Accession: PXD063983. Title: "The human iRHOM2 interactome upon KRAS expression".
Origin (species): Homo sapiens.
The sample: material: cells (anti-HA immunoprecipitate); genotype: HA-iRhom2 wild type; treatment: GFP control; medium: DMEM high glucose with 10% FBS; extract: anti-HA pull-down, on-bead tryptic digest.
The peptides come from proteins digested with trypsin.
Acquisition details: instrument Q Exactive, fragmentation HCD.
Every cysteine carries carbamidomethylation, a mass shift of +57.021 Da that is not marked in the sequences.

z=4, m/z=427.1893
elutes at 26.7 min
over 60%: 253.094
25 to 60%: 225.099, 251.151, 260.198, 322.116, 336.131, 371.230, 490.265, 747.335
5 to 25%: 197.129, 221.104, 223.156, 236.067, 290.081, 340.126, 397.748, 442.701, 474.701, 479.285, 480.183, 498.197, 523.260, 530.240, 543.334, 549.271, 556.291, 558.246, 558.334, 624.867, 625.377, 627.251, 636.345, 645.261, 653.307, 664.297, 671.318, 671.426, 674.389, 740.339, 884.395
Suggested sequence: SN[Deamidated]HTGFLHM[Oxidation]DCEIK
Certainty: 0.95
Elemental formula: C71H108N20O25S2
Precursor error: +2.6 ppm
Explained intensity: 39%
Protein match: Inactive rhomboid protein 2 (RHBDF2, Q6PJF5)
Order taken from the database: S1-H3, T4-G5, H8-M9, C11-E12, I13-K14
Peaks accounted for: y2 +IK (260.198); y4 +CE (549.271); y5 +D (664.297); y7^2 +HM[Oxidation] (474.701); b3 +SN[Deamidated]H (340.126); b5 +TG (498.197); b6 +F (645.261); y3-18 (371.230); y6-64 (747.335); y7-64 (884.395); y7-64^2 (442.701); b3-18 (322.116); b5-18 (480.183); b6-18 (627.251); b7-18 (740.339)